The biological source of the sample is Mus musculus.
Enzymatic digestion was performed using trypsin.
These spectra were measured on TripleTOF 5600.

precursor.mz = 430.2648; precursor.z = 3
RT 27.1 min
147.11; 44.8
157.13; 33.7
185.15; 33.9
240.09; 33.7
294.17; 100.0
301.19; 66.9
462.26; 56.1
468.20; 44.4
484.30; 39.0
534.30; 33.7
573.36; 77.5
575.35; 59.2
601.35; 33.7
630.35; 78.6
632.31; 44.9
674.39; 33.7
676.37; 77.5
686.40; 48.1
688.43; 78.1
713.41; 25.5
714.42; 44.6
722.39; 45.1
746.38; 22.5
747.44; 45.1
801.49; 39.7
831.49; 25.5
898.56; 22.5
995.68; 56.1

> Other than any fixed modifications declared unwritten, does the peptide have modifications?
No reportable modification.

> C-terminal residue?
That is lysine (K).

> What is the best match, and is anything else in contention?
RHPPLLLDTVK
Confidence: confident
Not ruled out: none found

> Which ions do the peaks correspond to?
b2	294.17
y6	688.43
b5^2+	301.19
y5	575.35
y4	462.26
b5	601.35
y8	898.56